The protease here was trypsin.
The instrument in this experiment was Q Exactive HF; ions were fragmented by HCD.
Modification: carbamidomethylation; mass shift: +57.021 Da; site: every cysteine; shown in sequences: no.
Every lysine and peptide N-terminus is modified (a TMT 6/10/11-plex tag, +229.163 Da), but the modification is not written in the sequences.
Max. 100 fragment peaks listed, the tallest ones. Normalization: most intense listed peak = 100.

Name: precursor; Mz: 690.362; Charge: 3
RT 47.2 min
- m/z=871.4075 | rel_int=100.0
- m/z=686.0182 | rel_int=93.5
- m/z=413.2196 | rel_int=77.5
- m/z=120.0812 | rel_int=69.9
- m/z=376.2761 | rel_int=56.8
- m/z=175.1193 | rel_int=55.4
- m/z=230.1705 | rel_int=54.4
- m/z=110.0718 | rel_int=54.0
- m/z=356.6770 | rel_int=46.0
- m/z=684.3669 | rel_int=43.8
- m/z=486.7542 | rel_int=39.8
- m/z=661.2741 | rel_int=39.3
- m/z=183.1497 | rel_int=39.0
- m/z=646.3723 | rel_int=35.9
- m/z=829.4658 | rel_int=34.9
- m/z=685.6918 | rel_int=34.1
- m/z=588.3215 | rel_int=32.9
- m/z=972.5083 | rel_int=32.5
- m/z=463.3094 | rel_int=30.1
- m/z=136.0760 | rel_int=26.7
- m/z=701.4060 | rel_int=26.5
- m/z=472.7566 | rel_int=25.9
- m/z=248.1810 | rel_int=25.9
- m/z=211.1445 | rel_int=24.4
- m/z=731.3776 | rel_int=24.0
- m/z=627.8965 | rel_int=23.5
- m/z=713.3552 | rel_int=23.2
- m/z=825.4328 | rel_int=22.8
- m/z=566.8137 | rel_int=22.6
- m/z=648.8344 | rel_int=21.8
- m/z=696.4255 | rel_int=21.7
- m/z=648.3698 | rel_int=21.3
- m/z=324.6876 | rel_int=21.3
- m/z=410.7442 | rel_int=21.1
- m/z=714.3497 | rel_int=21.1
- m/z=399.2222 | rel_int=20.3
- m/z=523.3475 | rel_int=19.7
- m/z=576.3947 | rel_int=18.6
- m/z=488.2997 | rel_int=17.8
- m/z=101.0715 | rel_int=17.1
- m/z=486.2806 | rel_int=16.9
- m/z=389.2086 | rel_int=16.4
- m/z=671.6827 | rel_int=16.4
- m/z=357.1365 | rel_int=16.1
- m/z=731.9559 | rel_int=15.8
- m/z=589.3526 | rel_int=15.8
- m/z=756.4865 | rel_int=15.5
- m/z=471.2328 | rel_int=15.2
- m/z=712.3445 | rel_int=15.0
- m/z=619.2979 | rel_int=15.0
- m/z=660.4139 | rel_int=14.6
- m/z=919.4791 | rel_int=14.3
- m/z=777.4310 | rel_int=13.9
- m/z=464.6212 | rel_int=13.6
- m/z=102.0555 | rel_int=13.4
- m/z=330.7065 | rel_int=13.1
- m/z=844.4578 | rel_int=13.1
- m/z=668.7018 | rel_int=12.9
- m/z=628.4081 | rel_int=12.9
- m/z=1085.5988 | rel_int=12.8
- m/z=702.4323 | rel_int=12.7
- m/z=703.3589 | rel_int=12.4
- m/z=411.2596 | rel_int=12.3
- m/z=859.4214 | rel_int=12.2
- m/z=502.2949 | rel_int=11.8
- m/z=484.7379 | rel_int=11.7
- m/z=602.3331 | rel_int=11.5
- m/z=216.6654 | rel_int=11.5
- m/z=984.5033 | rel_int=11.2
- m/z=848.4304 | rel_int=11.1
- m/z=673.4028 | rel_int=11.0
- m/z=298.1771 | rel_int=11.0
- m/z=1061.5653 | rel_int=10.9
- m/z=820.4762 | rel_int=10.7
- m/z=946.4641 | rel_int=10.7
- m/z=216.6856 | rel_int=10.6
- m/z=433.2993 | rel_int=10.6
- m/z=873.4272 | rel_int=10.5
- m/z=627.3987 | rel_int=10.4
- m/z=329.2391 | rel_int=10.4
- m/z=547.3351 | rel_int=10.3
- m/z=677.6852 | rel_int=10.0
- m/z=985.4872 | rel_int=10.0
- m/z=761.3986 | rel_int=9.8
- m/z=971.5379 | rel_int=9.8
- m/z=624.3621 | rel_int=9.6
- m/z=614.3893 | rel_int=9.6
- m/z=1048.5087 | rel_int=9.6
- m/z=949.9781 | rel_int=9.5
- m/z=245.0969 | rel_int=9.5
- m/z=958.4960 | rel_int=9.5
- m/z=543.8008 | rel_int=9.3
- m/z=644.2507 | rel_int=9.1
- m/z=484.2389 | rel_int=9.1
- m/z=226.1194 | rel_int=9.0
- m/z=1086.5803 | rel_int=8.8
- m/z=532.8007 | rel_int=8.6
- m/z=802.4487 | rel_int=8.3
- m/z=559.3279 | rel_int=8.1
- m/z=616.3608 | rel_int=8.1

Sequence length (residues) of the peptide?
15 amino acid residues.

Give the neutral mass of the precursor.
(m/z − 1.00728) × 3 = 2068.064 Da.

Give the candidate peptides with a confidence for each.
THEDLFIIPIPNCDR (confidence 99%)

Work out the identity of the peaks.
  175.1193 y1
  661.2741 y5
  871.4075 y7
  984.5033 y8
  712.3445 b4
  356.6770 b4++
  825.4328 b5
  413.2196 b5++
  972.5083 b6
  486.7542 b6++
  1085.5988 b7
  648.3698 b9++
  644.2507 y5-NH3
  484.2389 y8-NH3++
  684.3669 precursor-H2O+++
  102.0555 Imm-E
  110.0718 Imm-H
  120.0812 Imm-F
  230.1705 intact tag

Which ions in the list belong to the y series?
y1, y5, y7 and y8.